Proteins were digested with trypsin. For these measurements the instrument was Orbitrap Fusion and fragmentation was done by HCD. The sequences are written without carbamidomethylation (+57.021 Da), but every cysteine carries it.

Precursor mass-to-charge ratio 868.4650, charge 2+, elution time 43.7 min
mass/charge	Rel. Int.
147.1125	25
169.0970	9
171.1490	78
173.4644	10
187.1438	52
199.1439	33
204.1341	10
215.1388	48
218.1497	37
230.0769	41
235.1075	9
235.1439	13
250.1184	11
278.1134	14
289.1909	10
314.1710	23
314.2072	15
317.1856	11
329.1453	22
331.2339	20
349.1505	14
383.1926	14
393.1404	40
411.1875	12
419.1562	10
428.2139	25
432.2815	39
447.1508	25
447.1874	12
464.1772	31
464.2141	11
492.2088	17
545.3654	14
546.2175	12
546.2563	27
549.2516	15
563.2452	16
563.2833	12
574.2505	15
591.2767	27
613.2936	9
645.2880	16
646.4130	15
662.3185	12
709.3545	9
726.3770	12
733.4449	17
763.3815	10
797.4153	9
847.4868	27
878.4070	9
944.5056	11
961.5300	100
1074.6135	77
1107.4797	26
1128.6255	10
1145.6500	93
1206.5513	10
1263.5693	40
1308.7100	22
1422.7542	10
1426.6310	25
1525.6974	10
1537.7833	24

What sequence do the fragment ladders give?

The neutral mass calculated from the precursor m/z 868.4650 and charge 2+ is 1734.915 Da.

From the C-terminus, the y series, with water plus one proton (19.018) as its origin:
y1 147.1125: +128.0947 = K
y2 218.1497: +71.0372 = A
y3 331.2339: +113.0842 = L/I
y4 432.2815: +101.0476 = T
y5 545.3654: +113.0839 = L/I
y6 646.4130: +101.0476 = T
y7 733.4449: +87.0319 = S
y8 847.4868: +114.0419 = N
y9 961.5300: +114.0432 = N
y10 1074.6135: +113.0835 = L/I
y11 1145.6500: +71.0365 = A
y12 1308.7100: +163.0600 = Y
y13 1422.7542: +114.0442 = N
y14 1537.7833: +115.0291 = D
Subtract the last y ion from the whole peptide (MH+): 198.14 = a gap consistent with V + V

The b ions, taken from the N-terminus, build up from a proton (1.007):
b2 199.1439: +198.1366 = a gap consistent with V + V
b3 314.1710: +115.0271 = D
b4 428.2139: +114.0429 = N
b5 591.2767: +163.0628 = Y
b6 662.3185: +71.0418 = A

Combined: [198.1366 Da]DNYALNNSTLTLAK. These steps give only the mass of each gap. I and L are not distinguished.

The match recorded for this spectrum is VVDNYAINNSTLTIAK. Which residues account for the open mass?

198.1366 Da is VV, whose residues add up to 198.137.
Total: 1734.915 Da calculated, 1734.915 Da from the precursor.

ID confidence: near certain, 99%
Fragment ions: y1 at 147.11, a2 at 171.15, int TL-CO at 187.14, b2 at 199.14, int TL at 215.14, y2 at 218.15, int DN at 230.08, int YA at 235.11, int NY-CO at 250.12, int NY at 278.11, b3 at 314.17, y3-NH3 at 314.21, int VDN at 329.15, y3 at 331.23, int NYA at 349.15, int DNY at 393.14, b4-NH3 at 411.19, b4 at 428.21, y4 at 432.28, int DNYA at 464.18, int VDNY at 492.21, y5 at 545.37, a5 at 563.28, b5-NH3 at 574.25, b5 at 591.28, b6-NH3 at 645.29, y6 at 646.41, b6 at 662.32, y7 at 733.44, y8 at 847.49, y9-NH3 at 944.51, y9 at 961.53, y10 at 1074.61, y11-NH3 at 1128.63, y11 at 1145.65, y12 at 1308.71, y13 at 1422.75, y14 at 1537.78